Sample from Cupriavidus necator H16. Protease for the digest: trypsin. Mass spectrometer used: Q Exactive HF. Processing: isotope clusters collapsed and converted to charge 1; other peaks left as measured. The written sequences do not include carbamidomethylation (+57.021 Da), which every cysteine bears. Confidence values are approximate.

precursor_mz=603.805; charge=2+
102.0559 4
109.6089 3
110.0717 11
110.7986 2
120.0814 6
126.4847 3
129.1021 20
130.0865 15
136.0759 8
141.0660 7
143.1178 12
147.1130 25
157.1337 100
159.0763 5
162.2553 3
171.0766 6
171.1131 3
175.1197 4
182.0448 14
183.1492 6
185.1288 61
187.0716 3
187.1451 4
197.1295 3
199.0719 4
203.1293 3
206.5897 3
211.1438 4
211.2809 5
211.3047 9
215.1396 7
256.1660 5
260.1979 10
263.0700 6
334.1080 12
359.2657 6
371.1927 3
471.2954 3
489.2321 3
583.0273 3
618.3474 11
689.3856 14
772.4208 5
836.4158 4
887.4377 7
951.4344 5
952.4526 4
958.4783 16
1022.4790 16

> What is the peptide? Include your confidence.
ALADM[+15.9949]ASGDVLK
How sure: 99%

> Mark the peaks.
y(1) = 147.1130 | y(2) = 260.1979 | y(3) = 359.2657 | y(6) = 618.3474 | y(7) = 689.3856 | y(8) = 836.4158 | y(10) = 1022.4790 | b(2) = 185.1288 | b(3) = 256.1660 | b(4) = 371.1927 | y(1)-H2O = 129.1021 | y(1)-NH3 = 130.0865 | y(8)-CH4SO = 772.4208 | a(2) = 157.1337 | AS-H2O internal = 141.0660 | AS internal = 159.0763 | AD internal = 187.0716 | DM[+15.9949] internal = 263.0700 | ADM[+15.9949] internal = 334.1080

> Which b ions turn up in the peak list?
b2, b3 and b4.

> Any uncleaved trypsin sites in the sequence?
It has none.